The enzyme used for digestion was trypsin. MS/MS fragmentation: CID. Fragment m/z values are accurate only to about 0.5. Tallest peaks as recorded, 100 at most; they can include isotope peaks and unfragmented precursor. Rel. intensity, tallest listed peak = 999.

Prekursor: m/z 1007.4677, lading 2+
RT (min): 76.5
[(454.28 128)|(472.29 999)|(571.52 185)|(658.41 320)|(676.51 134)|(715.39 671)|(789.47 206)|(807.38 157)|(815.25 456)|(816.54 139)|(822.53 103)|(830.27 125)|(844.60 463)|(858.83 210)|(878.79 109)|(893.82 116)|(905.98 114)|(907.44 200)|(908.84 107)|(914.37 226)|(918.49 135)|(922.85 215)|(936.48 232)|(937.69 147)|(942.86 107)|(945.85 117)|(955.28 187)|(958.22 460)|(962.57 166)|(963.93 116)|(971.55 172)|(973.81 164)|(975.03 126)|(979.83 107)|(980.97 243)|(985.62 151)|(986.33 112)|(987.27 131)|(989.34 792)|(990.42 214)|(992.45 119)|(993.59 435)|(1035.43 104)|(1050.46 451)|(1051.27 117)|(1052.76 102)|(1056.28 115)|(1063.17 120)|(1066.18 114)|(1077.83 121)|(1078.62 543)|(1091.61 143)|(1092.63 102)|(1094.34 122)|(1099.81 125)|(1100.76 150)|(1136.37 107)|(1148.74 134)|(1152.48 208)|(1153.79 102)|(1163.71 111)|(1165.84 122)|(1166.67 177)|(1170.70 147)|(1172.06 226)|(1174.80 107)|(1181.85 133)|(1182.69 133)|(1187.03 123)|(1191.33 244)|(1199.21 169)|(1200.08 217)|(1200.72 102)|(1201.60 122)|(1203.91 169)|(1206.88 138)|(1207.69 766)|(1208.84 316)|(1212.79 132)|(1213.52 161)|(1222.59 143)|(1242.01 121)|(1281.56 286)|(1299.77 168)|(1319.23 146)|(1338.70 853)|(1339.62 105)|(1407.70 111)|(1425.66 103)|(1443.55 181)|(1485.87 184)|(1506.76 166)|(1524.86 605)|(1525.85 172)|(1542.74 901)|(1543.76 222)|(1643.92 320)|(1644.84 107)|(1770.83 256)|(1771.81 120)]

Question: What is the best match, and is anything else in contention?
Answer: EAGLTGFMEAYEGSVPMPK (confidence 99%)

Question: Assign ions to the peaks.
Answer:
m/z 472.29: y4 or b5
m/z 1542.74: y14
m/z 1338.70: y12
m/z 1207.69: y11
m/z 715.39: y7
m/z 1078.62: y10
m/z 844.60: y8
m/z 658.41: y6
m/z 1643.92: y15
m/z 1208.84: y11 iso1
m/z 1281.56: b12-H2O
m/z 1770.83: b17
m/z 936.48: b9
m/z 1543.76: y14 iso1
m/z 1152.48: b11-H2O
m/z 789.47: b8-H2O
m/z 907.44: y17^2
m/z 571.52: y5
m/z 1485.87: y13
m/z 807.38: b8
m/z 1170.70: b11
m/z 918.49: b9-H2O
m/z 676.51: b7
m/z 454.28: b5-H2O or y4-H2O
m/z 1771.81: b17 iso1
m/z 1644.84: y15 iso1
m/z 1339.62: y12 iso1
m/z 1425.66: b14-H2O
m/z 822.53: y15^2